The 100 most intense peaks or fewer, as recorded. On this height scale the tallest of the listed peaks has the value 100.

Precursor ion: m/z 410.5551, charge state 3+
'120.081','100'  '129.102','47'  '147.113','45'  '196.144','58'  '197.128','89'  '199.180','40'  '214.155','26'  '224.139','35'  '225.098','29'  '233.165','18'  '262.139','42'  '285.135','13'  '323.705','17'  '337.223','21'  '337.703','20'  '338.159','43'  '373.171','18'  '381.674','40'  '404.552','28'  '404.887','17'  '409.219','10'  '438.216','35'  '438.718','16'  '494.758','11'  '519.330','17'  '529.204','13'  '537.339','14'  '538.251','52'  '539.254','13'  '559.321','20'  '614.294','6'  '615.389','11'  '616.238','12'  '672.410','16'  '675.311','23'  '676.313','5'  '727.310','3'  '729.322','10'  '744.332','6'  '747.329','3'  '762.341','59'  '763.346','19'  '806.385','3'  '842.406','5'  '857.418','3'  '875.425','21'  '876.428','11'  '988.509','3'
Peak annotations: imm(F) (120.081), y1-18 (129.102), y1 (147.113), a2 (214.155), b2-18 (224.139), internal SH (225.098), y2 (262.139), internal HF (285.135), b3-18 (337.223), b6-18^2+ (337.703), y5^2+ (338.159), y3-18 (373.171), y6^2+ (381.674), p-18^3+ (404.552), p-18^3+ isotope (404.887), y7^2+ (438.216), y7^2+ isotope (438.718), y8^2+ (494.758), internal HFED (529.204), b5-18 (537.339), y4 (538.251), y4 isotope (539.254), y5 (675.311), y5 isotope (676.313), y6-18 (744.332), y6 (762.341), y6 isotope (763.346), y7-18 (857.418), y7 (875.425), y7 isotope (876.428), y8 (988.509)
Potential peptides: {"QIILSHFEDK": "99%"}
Error: -1.4 ppm | Backbone bonds with an ion: 7 of 9 | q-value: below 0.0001 | Neutral mass: 1228.643 Da | Order taken from the database: Q1-I2, F7-E8

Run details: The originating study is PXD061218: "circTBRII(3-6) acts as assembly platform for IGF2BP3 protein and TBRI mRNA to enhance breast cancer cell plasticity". Derived from Homo sapiens. Experimental condition: strain: MDA-MB-231; material: cell lysate; extract: RNA pull-down with biotinylated antisense probe, on-bead tryptic digest. Digestion was done with trypsin. MS instrument: Orbitrap Exploris 480 | fragmentation: HCD.